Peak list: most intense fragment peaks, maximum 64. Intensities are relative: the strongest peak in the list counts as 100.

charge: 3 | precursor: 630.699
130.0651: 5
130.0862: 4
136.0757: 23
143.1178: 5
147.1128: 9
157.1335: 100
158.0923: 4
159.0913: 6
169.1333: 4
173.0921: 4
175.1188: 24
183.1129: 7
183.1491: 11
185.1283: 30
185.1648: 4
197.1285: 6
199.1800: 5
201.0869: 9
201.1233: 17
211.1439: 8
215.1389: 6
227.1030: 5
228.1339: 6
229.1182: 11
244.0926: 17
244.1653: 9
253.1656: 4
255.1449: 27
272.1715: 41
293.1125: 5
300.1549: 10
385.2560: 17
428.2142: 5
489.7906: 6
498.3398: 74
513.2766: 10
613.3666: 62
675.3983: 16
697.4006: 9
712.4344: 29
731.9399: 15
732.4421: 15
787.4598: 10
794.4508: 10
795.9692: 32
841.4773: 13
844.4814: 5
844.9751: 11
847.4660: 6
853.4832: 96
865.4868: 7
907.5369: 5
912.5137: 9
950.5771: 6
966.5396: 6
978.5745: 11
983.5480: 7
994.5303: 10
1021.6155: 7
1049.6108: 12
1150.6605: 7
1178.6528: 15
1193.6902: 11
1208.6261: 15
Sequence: AIN[+0.9840]QIRPLAAEVDIIPR, 0.50 / AIN[+0.9840]QIRPLAAEVDLIPR, 0.50
These differ only by I and L, which have the same mass.
Peak assignments (top candidate):
| m/z | ion |
|---|---|
| 157.1335 | a2 |
| 158.0923 | y1-NH3 |
| 173.0921 | int. AE-CO |
| 175.1188 | y1 |
| 183.1491 | int. PL-CO |
| 185.1283 | b2 |
| 201.0869 | int. AE |
| 201.1233 | int. IN[+0.9840]-CO |
| 211.1439 | int. PL |
| 229.1182 | int. IN[+0.9840] |
| 244.0926 | int. N[+0.9840]Q |
| 255.1449 | y2-NH3 |
| 272.1715 | y2 |
| 300.1549 | b3 |
| 385.2560 | y3 |
| 428.2142 | b4 |
| 489.7906 | b9++ |
| 498.3398 | y4 |
| 513.2766 | int. N[+0.9840]QIR |
| 613.3666 | y5 |
| 675.3983 | y12++ |
| 697.4006 | b6 |
| 712.4344 | y6 |
| 731.9399 | y13++ |
| 732.4421 | y13++ isotope |
| 787.4598 | y14-NH3++ |
| 794.4508 | b7 |
| 795.9692 | y14++ |
| 841.4773 | y7 |
| 844.4814 | y15-H2O++ |
| 844.9751 | y15-NH3++ |
| 853.4832 | y15++ |
| 907.5369 | b8 |
| 912.5137 | y8 |
| 950.5771 | a9 |
| 978.5745 | b9 |
| 983.5480 | y9 |
| 1021.6155 | a10 |
| 1049.6108 | b10 |
| 1150.6605 | a11 |
| 1178.6528 | b11 |
| 1193.6902 | y11 |

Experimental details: Peptides were produced with trypsin as the protease. Instrument and fragmentation method: Q Exactive, HCD.